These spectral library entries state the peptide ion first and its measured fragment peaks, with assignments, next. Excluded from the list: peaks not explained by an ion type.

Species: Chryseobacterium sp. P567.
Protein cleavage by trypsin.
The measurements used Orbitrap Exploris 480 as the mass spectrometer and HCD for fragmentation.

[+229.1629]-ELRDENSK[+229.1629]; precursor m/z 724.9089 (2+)
1090.602 3 = y7 | 986.507 2 = b6 | 977.521 1 = y6
960.494 1 = y6-NH3 | 872.466 5 = b5 | 855.439 1 = b5-NH3
844.467 2 = a5 | 821.419 10 = y5 | 804.393 1 = y5-NH3
803.409 2 = y5-H2O | 743.424 10 = b4 | 716.396 100 = parent-NH3++
715.903 14 = parent-H2O++ | 706.392 14 = y4 | 689.370 1 = y4-NH3
688.383 3 = y4-H2O | 628.397 5 = b3 | 611.372 1 = b3-NH3
577.350 8 = y3 | 560.325 2 = y3-NH3 | 545.806 48 = y7++
489.265 1 = y6++ | 472.297 2 = b2 | 463.308 4 = y2
376.276 5 = y1 | 359.213 6 = b1 | 331.218 2 = a1
230.170 24 = cleaved tag
Match probability: 99%

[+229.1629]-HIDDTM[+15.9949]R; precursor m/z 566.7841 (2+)
811.415 2 = b5 | 710.368 18 = b4 | 702.342 5 = y6-CH4SO
595.341 11 = b3 | 538.228 2 = y4 | 534.786 100 = parent-CH4SO++
480.312 2 = b2 | 474.232 10 = y4-CH4SO | 452.320 2 = a2
423.203 2 = y3 | 367.229 7 = b1 | 359.204 16 = y3-CH4SO
355.688 2 = b4++ | 339.235 4 = a1 | 230.170 15 = cleaved tag
175.119 9 = y1 | 112.087 2 = imm R-NH3 | 110.071 2 = imm H
Match probability: 99%

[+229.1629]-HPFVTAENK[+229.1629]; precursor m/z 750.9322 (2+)
1134.635 100 = y8 | 1125.592 2 = b8 | 1117.609 5 = y8-NH3
1116.624 4 = y8-H2O | 1037.581 8 = y7 | 1011.547 3 = b7
890.513 10 = y6 | 882.505 2 = b6 | 811.465 3 = b5
791.445 23 = y5 | 742.421 2 = parent-NH3++ | 741.926 2 = parent-H2O++
710.419 7 = b4 | 690.398 12 = y4 | 682.423 3 = a4
645.325 1 = internal-PFVTAE | 619.361 9 = y3 | 611.350 6 = b3
583.354 2 = a3 | 567.823 2 = y8++ | 516.281 1 = internal-PFVTA
490.319 13 = y2 | 473.292 2 = y2-NH3 | 464.282 2 = b2
445.246 1 = internal-PFVT | 376.276 8 = y1 | 367.229 84 = b1
344.197 3 = internal-PFV | 339.234 32 = a1 | 245.128 7 = internal-PF
230.170 83 = cleaved tag | 217.133 3 = internal-PF-CO | 110.071 2 = imm H
Match probability: 99%

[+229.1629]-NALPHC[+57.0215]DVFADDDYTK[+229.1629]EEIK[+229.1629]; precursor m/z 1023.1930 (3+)
1784.926 3 = y11 | 1713.891 4 = y10 | 1699.759 6 = b13
1598.859 4 = y9 | 1584.731 4 = b12 | 1483.842 3 = y8
1470.711 6 = b11 iso1 | 1469.706 5 = b11 | 1368.818 7 = y7
1327.161 3 = y18++ | 1290.101 4 = b18++ | 1271.124 71 = y17++ iso1
1270.622 35 = y17++ | 1262.123 9 = y17-H2O++ iso1 | 1261.611 5 = y17-H2O++
1225.587 3 = b17++ | 1222.598 12 = y16++ iso1 | 1222.100 7 = y16++
1205.749 5 = y6 | 1154.067 18 = y15++ iso1 | 1153.566 10 = y15++
1145.050 3 = y15-NH3++ | 1136.562 3 = b8 | 1108.576 2 = a8
1104.704 4 = y5 | 1037.500 11 = b7 | 1017.524 13 = parent-NH3+++
1017.188 4 = parent-H2O+++ | 1016.034 12 = y13++ | 966.506 8 = y12++
892.970 7 = y11++ | 857.449 4 = y10++ | 850.382 3 = b13++
847.423 6 = y17+++ | 799.938 16 = y9++ | 762.445 8 = b5
756.313 4 = internal-PHC[+57.0215]DVF | 747.443 9 = y4 | 742.424 19 = y8++
684.910 37 = y7++ | 642.327 3 = b9++ | 625.384 3 = b4
618.402 10 = y3 | 609.245 7 = internal-PHC[+57.0215]DV | 603.381 5 = y6++
568.790 8 = b8++ | 552.855 5 = y5++ | 528.334 100 = b3
519.255 12 = b7++ | 510.177 7 = internal-PHC[+57.0215]D | 500.339 18 = a3
489.359 12 = y2 | 415.250 73 = b2 | 413.124 3 = internal-HC[+57.0215]D
387.255 14 = a2 | 376.276 26 = y1 | 375.133 4 = internal-C[+57.0215]DV
344.213 17 = b1 | 316.218 3 = a1 | 235.119 14 = internal-PH
230.170 41 = cleaved tag | 110.071 6 = imm H
Match probability: 99%

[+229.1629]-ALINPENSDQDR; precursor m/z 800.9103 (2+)
1426.696 20 = b11 | 1409.676 3 = b11-NH3 | 1311.665 2 = b10
1300.612 31 = y11 | 1187.527 44 = y10 | 1183.613 26 = b9
1170.502 2 = y10-NH3 | 1166.591 4 = b9-NH3 | 1074.443 53 = y9
1068.588 5 = b8 | 1057.416 18 = y9-NH3 | 1056.428 4 = y9-H2O
981.553 10 = b7 | 960.400 68 = y8 | 953.559 3 = a7
943.374 8 = y8-NH3 | 942.390 4 = y8-H2O | 867.513 19 = b6
863.348 7 = y7 | 850.487 2 = b6-NH3 | 846.323 2 = y7-NH3
839.518 5 = a6 | 792.395 33 = parent-NH3++ | 791.904 13 = parent-H2O++
738.474 2 = b5 | 734.307 25 = y6 | 717.277 7 = y6-NH3
671.260 2 = internal-PENSDQ | 641.418 95 = b4 | 620.262 6 = y5
613.423 9 = a4 | 543.206 7 = internal-PENSD | 533.232 5 = y4
527.375 72 = b3 | 516.204 4 = y4-NH3 | 499.380 13 = a3
428.181 2 = internal-PENS | 418.204 80 = y3 | 414.291 100 = b2
401.178 7 = y3-NH3 | 400.193 5 = y3-H2O | 386.296 24 = a2
341.145 5 = internal-NPE | 323.135 2 = internal-NPE-H2O | 301.207 80 = b1
290.146 5 = y2 | 273.212 28 = a1 | 273.119 5 = y2-NH3
244.093 4 = internal-EN | 230.170 53 = cleaved tag | 227.102 4 = internal-PE
212.103 2 = internal-NP | 175.119 79 = y1 | 158.092 7 = y1-NH3
112.087 6 = imm R-NH3
Match probability: 99%

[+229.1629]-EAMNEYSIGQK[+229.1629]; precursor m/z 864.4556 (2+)
1369.699 24 = y10 | 1352.635 16 = b10 | 1324.641 3 = a10
1298.661 16 = y9 | 1224.574 12 = b9 | 1149.542 16 = b8-H2O
1054.469 38 = b7 | 1053.580 14 = y7 | 1036.457 13 = b7-H2O
1035.566 3 = y7-H2O | 1026.473 4 = a7 | 967.439 35 = b6
939.439 10 = a6 | 924.533 34 = y6 | 855.942 52 = parent-NH3++
855.449 36 = parent-H2O++ | 804.375 50 = b5 | 776.381 16 = a5
761.471 42 = y5 | 675.333 28 = b4 | 674.439 26 = y4
647.339 8 = a4 | 561.356 88 = y3 | 561.291 29 = b3
544.330 3 = y3-NH3 | 533.295 10 = a3 | 504.334 18 = y2
487.306 3 = y2-NH3 | 430.250 41 = b2 | 402.255 11 = a2
376.276 47 = y1 | 359.213 53 = b1 | 331.218 24 = a1
244.092 2 = internal-NE | 230.170 100 = cleaved tag | 136.076 6 = imm Y
Match probability: 99%